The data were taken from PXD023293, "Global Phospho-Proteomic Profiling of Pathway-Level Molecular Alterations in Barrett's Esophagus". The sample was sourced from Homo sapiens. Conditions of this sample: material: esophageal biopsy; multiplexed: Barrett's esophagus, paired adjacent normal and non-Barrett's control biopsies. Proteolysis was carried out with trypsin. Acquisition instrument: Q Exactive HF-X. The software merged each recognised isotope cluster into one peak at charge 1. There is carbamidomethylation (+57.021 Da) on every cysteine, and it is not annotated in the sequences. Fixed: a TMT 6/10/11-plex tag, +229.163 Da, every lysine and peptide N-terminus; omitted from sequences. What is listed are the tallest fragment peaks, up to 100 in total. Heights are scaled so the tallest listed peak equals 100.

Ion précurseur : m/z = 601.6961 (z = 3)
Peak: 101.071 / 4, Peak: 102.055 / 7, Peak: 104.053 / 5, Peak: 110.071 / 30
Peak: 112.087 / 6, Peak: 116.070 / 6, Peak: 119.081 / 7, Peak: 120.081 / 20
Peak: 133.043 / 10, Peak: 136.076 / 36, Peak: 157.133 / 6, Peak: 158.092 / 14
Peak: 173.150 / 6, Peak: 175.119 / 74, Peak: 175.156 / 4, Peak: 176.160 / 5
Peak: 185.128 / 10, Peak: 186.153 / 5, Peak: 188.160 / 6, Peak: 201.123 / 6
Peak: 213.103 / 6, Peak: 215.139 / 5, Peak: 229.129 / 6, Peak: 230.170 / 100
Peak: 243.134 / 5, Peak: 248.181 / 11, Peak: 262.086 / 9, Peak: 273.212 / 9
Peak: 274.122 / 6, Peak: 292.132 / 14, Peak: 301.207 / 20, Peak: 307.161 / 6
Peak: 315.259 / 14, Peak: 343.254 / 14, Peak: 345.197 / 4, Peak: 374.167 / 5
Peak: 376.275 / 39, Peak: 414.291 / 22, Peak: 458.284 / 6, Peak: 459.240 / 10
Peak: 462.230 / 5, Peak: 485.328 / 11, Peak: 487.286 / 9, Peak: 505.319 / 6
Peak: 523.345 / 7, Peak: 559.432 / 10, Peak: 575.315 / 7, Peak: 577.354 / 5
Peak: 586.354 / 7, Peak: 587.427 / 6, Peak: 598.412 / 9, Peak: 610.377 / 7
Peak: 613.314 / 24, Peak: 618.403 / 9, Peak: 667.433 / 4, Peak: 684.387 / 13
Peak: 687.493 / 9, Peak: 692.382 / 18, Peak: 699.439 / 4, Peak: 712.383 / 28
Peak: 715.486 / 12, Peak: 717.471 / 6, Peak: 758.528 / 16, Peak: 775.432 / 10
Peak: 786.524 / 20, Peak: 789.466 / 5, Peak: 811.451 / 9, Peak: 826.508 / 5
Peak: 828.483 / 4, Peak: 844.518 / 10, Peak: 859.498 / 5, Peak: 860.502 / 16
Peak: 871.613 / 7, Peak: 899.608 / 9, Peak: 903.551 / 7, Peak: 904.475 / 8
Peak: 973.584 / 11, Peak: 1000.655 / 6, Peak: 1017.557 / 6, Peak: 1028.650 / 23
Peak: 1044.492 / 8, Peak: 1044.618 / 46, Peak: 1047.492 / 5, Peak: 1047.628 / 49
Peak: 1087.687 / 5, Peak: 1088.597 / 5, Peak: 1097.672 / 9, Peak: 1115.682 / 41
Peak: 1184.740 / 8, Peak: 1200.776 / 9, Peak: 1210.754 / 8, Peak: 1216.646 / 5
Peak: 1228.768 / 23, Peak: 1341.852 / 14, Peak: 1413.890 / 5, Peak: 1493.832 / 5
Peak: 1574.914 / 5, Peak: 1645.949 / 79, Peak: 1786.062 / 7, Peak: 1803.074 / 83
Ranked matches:
- KQALESILASER (firm, 99%)
Chemical formula: C73[13C]8H141N19[15N]2O24
Theoretical neutral mass: 1802.0667 Da
Share of listed intensity explained: 41%
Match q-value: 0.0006
Stretches of unproven order: A9-E11
Peak labels: y(1) = 175.119, y(4) = 462.230, y(5) = 575.315, y(7) = 775.432, y(8) = 904.475, y(9) = 1017.557, y(10) = 1088.597, y(11) = 1216.646, b(1) = 587.427, b(2) = 715.486, b(3) = 786.524, b(4) = 899.608, b(5) = 1028.650, b(6) = 1115.682, b(7) = 1228.768, b(8) = 1341.852, y(1)-NH3 = 158.092, y(3)-NH3 = 374.167, b(6)-H2O = 1097.672, b(7)-H2O = 1210.754, a(1) = 559.432, a(2) = 687.493, a(3) = 758.528, a(4) = 871.613, a(5) = 1000.655, a(6) = 1087.687, a(7) = 1200.776, p = 1803.074, imm Q = 101.071, imm E = 102.055, imm R-NH3 = 112.087, intact tag = 230.170